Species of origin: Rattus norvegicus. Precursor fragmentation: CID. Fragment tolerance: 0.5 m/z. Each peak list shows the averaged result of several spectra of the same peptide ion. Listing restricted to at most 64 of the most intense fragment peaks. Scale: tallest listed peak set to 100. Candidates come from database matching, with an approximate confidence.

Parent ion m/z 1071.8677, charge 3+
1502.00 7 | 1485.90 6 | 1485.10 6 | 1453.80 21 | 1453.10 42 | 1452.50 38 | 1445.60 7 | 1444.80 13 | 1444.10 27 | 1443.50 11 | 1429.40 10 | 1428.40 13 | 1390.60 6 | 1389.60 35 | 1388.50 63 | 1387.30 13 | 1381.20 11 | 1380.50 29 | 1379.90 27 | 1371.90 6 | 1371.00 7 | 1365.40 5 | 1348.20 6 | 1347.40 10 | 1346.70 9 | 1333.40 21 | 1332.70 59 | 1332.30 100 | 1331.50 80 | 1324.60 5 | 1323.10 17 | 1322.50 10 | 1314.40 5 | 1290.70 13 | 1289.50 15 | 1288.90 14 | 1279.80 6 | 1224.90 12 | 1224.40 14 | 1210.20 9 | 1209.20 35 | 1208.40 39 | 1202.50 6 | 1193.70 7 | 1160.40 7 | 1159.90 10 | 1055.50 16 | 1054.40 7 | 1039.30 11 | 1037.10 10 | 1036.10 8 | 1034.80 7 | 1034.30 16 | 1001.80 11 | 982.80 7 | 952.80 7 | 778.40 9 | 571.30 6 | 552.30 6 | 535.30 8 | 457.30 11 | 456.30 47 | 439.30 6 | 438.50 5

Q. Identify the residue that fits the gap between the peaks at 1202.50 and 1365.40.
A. The gap is 162.90, which matches tyrosine (Y), residue mass 163.06.

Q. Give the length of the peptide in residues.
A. The peptide has 28 residues.

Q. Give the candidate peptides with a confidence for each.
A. NPVQISQEQLLALETALYFTHMDDPSPR, high

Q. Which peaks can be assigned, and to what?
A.
  456.30 y4
  571.30 y5
  1055.50 y9
  1202.50 y10
  1365.40 y11
  982.80 y17²⁺
  1039.30 y18²⁺
  1159.90 y20²⁺
  1224.40 y21²⁺
  1331.50 y23²⁺
  1388.50 y24²⁺
  1452.50 y25²⁺
  1502.00 y26²⁺
  1001.80 y26³⁺
  552.30 b5
  1379.90 b24²⁺
  1428.40 b25²⁺
  535.30 b5-NH3
  457.30 y4 13C

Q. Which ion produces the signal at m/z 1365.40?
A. The ion at m/z 1365.40 is y11, corresponding to the last 11 residues (YFTHMDDPSPR), charge 1+.

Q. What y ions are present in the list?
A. y4, y5, y9, y10, y11, y17, y18, y20, y21, y23, y24, y25 and y26.

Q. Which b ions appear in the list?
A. b5, b24 and b25.